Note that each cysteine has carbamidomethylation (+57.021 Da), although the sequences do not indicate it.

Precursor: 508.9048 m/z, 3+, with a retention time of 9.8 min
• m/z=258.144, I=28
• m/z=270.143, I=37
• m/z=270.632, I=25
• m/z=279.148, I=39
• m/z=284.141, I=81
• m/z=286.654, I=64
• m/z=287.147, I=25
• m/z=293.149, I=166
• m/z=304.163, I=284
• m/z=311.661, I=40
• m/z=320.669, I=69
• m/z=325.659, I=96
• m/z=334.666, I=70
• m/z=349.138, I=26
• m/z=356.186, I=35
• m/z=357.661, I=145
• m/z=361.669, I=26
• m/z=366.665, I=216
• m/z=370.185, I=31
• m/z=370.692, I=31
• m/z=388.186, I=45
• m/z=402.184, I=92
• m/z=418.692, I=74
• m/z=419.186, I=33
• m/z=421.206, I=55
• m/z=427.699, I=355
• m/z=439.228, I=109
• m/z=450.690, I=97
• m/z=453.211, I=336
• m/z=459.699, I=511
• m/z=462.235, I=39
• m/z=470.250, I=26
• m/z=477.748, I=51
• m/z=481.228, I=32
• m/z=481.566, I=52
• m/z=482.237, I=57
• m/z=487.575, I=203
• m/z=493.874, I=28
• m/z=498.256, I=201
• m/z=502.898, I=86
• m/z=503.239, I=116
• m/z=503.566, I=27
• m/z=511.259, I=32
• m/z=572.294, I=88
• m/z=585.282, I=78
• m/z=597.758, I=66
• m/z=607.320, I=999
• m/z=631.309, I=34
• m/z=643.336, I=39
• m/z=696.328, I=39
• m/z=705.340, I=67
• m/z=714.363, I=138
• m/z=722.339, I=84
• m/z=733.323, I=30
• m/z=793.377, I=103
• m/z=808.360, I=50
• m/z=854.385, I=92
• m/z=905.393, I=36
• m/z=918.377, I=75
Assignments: 439.228 -> y3 +TYR; 607.320 -> y5 +PA; 304.163 -> y5++; 722.339 -> y6 +D; 793.377 -> y7 +A; 498.256 -> b4; 585.282 -> b5 +S; 293.149 -> b5++; 366.665 -> b6++ +M(+15.99); 402.184 -> b7++ +A; 918.377 -> b8 +D; 459.699 -> b8++; 388.186 -> y7-H2O++; 287.147 -> b2-NH3; 481.228 -> b4-NH3; 284.141 -> b5-H2O++; 357.661 -> b6-H2O++; 854.385 -> b8-CH4SO; 450.690 -> b8-H2O++; 487.575 -> p-CH4SO+++; 502.898 -> p-H2O+++; 503.239 -> p-NH3+++; 270.143 -> internal-PAT
Assignment: FRGHSM(+15.99)ADPATYR
Certainty: 99%
Calculated mass: 1523.6939 Da
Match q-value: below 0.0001
Protein match: Pyruvate dehydrogenase E1 component subunit alpha (pdhA, Q1D8Y8)
Protein's organism: Myxococcus xanthus
Neutral mass: 1523.693 Da
Order taken from the database: F1-H4, P9-A10, T11-R13

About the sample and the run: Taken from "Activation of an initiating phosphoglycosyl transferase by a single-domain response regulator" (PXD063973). The sample derives from Myxococcus xanthus DK 1622. Recorded for this sample: strain: DK1622 background; material: cells. The peptides come from proteins digested with trypsin. Precursors were fragmented using HCD; instrument: Orbitrap Exploris 480.